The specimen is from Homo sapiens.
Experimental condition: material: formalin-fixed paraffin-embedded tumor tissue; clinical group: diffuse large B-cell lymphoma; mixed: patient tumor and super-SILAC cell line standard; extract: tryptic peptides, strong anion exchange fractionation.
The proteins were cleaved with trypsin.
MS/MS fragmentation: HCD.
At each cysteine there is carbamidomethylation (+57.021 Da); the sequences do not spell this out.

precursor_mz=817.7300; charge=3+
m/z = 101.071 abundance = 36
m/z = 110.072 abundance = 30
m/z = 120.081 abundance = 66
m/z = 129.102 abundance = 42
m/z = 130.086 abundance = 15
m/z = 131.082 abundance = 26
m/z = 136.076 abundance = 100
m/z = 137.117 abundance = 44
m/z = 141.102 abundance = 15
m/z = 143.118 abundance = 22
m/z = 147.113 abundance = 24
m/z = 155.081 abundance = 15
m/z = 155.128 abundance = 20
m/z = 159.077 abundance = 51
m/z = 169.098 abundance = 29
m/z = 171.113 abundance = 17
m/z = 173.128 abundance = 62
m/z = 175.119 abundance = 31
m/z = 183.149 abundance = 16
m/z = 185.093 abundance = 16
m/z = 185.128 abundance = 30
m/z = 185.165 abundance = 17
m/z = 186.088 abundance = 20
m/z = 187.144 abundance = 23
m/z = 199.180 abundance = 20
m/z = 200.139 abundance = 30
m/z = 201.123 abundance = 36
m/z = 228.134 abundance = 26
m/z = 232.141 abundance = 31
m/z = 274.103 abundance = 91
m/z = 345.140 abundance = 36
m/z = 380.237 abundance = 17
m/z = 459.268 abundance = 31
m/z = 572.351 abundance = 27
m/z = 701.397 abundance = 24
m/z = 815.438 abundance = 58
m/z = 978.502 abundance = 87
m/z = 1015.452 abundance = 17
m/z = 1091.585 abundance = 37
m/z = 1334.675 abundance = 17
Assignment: SADAPAYQQGQNQLYNELNLGR at M+1
Reliability: 80%
Alternatives: nothing close
Peak labels: 175.119 = y1 | 232.141 = y2 | 459.268 = y4 | 572.351 = y5 | 701.397 = y6 | 815.438 = y7 | 978.502 = y8 | 1091.585 = y9 | 159.077 = b2 | 274.103 = b3 | 345.140 = b4 | 131.082 = a2 | 141.102 = internal-AP-28 | 143.118 = internal-LG-28 | 169.098 = internal-AP | 171.113 = internal-LG | 186.088 = internal-QG | 200.139 = internal-LN-28 | 228.134 = internal-LN | 101.071 = imm(Q) | 136.076 = imm(Y)